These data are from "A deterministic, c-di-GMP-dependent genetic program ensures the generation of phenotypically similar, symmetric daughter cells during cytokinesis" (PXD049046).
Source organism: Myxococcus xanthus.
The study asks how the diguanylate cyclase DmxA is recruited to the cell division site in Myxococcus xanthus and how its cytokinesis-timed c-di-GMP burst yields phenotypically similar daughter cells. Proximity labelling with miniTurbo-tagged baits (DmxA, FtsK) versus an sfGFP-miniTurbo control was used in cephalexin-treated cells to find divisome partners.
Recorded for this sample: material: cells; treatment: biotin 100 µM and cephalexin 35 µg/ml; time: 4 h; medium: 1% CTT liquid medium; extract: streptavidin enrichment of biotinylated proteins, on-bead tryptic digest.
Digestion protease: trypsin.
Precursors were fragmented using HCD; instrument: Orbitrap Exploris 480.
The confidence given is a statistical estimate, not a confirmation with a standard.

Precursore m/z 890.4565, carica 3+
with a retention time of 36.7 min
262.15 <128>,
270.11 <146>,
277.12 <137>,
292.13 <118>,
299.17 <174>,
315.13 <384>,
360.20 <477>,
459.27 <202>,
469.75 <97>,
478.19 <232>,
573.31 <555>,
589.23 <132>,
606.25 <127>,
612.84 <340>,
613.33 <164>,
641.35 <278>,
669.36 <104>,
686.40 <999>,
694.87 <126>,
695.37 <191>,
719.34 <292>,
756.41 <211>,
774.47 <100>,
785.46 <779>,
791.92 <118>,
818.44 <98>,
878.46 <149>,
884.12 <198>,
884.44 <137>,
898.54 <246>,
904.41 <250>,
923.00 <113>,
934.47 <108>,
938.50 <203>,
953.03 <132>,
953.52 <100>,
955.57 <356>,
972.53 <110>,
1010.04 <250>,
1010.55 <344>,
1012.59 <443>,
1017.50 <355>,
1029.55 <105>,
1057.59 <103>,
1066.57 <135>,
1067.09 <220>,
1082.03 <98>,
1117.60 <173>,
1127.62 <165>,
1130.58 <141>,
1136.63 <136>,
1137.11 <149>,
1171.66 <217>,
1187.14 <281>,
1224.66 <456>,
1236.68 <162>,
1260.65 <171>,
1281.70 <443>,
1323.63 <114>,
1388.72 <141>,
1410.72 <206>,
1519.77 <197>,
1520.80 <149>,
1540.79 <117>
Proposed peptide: DAQYQLGQLLEEGPDGGLVLNVGQR, high, 99%
Modifications: none | Elemental formula: C115H185N33O40 | Calculated mass: 2668.3457 Da | Intensity explained: 61% | Bonds covered: 19 of 24 | Measured neutral mass: 2668.348 Da | Stretches of unproven order: D1-Q3, G7-Q8, G23-R25
Marked peaks:
- 270.11: int. GPD
- 292.13: int. QY
- 299.17: int. QLG
- 315.13: b3
- 360.20: y3
- 459.27: y4
- 478.19: b4
- 573.31: y5
- 589.23: b5-NH3
- 606.25: b5
- 612.84: y12++
- 641.35: y13++
- 669.36: y6-NH3
- 686.40: y6
- 719.34: b6
- 785.46: y7
- 884.44: parent-H2O+++
- 898.54: y8
- 904.41: b8
- 938.50: y18-H2O++
- 955.57: y9
- 1012.59: y10
- 1017.50: b9
- 1127.62: y11
- 1130.58: b10
- 1224.66: y12
- 1281.70: y13
- 1410.72: y14